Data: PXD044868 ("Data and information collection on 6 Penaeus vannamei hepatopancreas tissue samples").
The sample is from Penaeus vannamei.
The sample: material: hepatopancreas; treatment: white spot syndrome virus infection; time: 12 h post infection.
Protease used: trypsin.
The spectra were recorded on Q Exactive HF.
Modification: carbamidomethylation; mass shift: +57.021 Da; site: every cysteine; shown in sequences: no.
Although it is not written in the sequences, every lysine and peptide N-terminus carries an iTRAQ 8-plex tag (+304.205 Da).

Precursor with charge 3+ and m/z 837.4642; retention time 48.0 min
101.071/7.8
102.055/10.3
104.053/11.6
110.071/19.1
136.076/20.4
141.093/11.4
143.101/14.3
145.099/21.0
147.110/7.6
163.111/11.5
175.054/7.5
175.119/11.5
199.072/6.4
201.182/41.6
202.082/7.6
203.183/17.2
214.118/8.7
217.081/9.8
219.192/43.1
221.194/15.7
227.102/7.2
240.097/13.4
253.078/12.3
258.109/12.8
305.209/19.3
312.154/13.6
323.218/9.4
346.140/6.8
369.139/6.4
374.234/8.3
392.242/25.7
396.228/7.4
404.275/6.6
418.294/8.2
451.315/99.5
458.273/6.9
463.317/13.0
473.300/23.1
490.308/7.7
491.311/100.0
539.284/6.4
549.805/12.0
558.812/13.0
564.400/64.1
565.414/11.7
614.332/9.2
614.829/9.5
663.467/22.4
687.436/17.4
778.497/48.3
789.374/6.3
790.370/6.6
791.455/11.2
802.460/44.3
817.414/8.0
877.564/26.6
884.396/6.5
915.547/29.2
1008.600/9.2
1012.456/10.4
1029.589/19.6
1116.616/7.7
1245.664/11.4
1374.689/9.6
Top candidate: SVPVDINSEEQMVDVIK [0.99]
Formula: C95[13C]14H184N26[15N]2O36S | Calculated mass: 2509.3559 Da | Cleavages seen: 15 of 16 | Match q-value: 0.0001 | From protein: T-complex protein 1 subunit gamma (C7M84_004987, A0A3R7MH58) | Residues: 143-159 | Organism: Penaeus vannamei | Termini: one end was not made by the enzyme | Residues the ladder does not order: P3-V4
Explained peaks:
101.071/7.8 = immonium Q
102.055/10.3 = immonium E
104.053/11.6 = immonium M
110.071/19.1 = ?
136.076/20.4 = ?
141.093/11.4 = ?
143.101/14.3 = ?
145.099/21.0 = ?
147.110/7.6 = ?
163.111/11.5 = ?
175.054/7.5 = ?
175.119/11.5 = ?
199.072/6.4 = int(SE-H2O)
201.182/41.6 = ?
202.082/7.6 = int(NS)
203.183/17.2 = ?
214.118/8.7 = ?
217.081/9.8 = int(SE)
219.192/43.1 = ?
221.194/15.7 = ?
227.102/7.2 = ?
240.097/13.4 = int(EQ-H2O)
253.078/12.3 = ?
258.109/12.8 = int(EQ)
305.209/19.3 = whole tag
312.154/13.6 = int(PVD)
323.218/9.4 = ?
346.140/6.8 = int(MVD)
369.139/6.4 = ?
374.234/8.3 = ?
392.242/25.7 = b(1)
396.228/7.4 = ?
404.275/6.6 = ?
418.294/8.2 = ?
451.315/99.5 = y(1)
458.273/6.9 = ?
463.317/13.0 = a(2)
473.300/23.1 = b(2)-H2O
490.308/7.7 = ?
491.311/100.0 = b(2)
539.284/6.4 = int(PVDIN)
549.805/12.0 = ?
558.812/13.0 = ?
564.400/64.1 = y(2)
565.414/11.7 = ?
614.332/9.2 = ?
614.829/9.5 = ?
663.467/22.4 = y(3)
687.436/17.4 = b(4)
778.497/48.3 = y(4)
789.374/6.3 = ?
790.370/6.6 = ?
791.455/11.2 = ?
802.460/44.3 = b(5)
817.414/8.0 = ?
877.564/26.6 = y(5)
884.396/6.5 = ?
915.547/29.2 = b(6)
1008.600/9.2 = y(6)
1012.456/10.4 = ?
1029.589/19.6 = b(7)
1116.616/7.7 = b(8)
1245.664/11.4 = b(9)
1374.689/9.6 = b(10)